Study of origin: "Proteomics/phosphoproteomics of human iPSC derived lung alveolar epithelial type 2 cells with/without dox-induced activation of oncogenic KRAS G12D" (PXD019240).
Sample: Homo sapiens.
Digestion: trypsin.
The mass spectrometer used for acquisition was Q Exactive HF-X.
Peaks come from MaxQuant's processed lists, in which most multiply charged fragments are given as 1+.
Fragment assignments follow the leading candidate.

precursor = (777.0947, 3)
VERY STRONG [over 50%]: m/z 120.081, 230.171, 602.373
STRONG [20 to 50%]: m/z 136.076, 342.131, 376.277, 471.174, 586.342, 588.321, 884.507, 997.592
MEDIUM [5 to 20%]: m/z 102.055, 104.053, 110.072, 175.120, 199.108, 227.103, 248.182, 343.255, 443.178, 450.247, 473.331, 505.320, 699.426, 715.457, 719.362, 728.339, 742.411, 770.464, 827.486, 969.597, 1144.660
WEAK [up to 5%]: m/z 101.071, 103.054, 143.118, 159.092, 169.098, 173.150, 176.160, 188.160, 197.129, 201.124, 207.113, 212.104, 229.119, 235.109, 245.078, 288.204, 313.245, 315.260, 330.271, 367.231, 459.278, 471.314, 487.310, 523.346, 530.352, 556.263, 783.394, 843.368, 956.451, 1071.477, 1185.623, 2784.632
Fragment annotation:
101.071: imm Q
102.055: imm E
120.081: imm F
199.108: int PE-CO
201.124: int DL-CO
227.103: int PE
229.119: int DL
230.171: whole tag
245.078: int ED
315.260: a1
342.131: int PED
343.255: b1
376.277: y1
471.174: int PEDE
471.314: b2
487.310: y2-H2O
505.320: y2
586.342: b3
602.373: y3
699.426: b4
715.457: y4
770.464: b5
827.486: b6
884.507: b7
969.597: a8
997.592: b8
1144.660: b9
1185.623: y8
Best candidate: [+229.1629]-LQDLAGGIFPEDEIPEK[+229.1629] - almost certain
Elemental formula: C100[13C]8H171N21[15N]2O33
Calculated mass: 2328.2619 Da
Share of listed intensity explained: 70%
Cleavages seen: 13 of 16
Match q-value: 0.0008
Organism: Homo sapiens
Measured neutral mass: 2328.262 Da
Residues the ladder does not order: P10-E13